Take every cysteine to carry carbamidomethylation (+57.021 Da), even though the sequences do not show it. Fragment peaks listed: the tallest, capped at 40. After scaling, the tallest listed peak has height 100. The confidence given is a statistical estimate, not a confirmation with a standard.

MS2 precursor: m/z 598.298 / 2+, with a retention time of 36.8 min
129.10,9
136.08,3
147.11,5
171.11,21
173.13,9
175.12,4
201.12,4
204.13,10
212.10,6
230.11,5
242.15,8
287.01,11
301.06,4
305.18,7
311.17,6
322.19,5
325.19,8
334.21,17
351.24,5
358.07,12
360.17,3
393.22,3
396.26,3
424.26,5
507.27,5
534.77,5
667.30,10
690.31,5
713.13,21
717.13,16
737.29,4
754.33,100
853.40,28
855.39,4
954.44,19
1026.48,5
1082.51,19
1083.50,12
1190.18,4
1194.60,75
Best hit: IGATVSCNAFR - very high, 99%
PTMs: only the fixed ones
Formula: C50H82N16O16S
Theoretical neutral mass: 1194.5815 Da
Explained intensity: 52%
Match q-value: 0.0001
Organism: Plasmodium falciparum
Assignments:
175.12  y1 +R
322.19  y2 +F
393.22  y3 +A
507.27  y4 +N
667.30  y5 +C
754.33  y6 +S
853.40  y7 +V
954.44  y8 +T
1082.51  y10 +GA
171.11  b2 +IG
242.15  b3 +A
737.29  y6-NH3
325.19  b4-H2O
424.26  b5-H2O
173.13  int. TV-CO
201.12  int. TV
212.10  int. GAT-H2O
230.11  int. GAT

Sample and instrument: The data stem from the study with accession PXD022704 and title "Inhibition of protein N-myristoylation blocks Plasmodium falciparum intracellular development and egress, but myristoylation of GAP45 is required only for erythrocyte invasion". The sample under study is from Plasmodium falciparum 3D7. The study tests how inhibiting N-myristoyltransferase with IMP-1002 during schizogony affects protein myristoylation in synchronized blood-stage Plasmodium falciparum. Parasites were metabolically labelled with the myristic acid analogue YnMyr for 11 hours (34 to 45 hours post-invasion) in the presence of IMP-1002 or DMSO. Labelled proteins were click-tagged, enriched on neutravidin and quantified label-free, with 3 biological replicates each injected 3 times. Proteolysis was carried out with trypsin. The data come from Q Exactive.